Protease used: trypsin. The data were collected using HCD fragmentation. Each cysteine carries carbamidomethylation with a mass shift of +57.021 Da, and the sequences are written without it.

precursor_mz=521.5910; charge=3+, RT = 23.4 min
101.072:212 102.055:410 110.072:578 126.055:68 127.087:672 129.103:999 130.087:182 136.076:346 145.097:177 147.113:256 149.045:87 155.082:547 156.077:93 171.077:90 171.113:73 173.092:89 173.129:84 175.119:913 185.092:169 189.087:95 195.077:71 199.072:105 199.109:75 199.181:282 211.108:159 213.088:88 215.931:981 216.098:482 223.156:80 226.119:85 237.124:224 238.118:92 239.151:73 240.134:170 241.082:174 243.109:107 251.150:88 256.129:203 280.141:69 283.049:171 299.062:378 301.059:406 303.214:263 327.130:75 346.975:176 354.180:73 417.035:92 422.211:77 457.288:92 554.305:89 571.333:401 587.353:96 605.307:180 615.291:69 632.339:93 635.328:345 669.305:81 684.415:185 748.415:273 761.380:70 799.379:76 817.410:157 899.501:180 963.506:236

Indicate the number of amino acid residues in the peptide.
14 residues.

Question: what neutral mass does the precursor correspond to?
It is 1561.751 Da, since (m/z − 1.00728) × 3 gives that value.

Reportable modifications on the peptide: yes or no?
Yes, it bears oxidation on M12.

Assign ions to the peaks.
101.072 = imm. Q, 102.055 = imm. E, 127.087 = a2, 155.082 = b2, 175.119 = y1, 238.118 = b3-H2O, 256.129 = b3, 303.214 = y2, 457.288 = y4-CH4SO, 571.333 = y5-CH4SO, 635.328 = y5, 684.415 = y6-CH4SO, 748.415 = y6, 899.501 = y8-CH4SO, 963.506 = y8

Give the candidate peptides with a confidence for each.
GPTSQESQLNAM[Oxidation]KR, confident

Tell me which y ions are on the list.
y1, y2, y5, y6 and y8.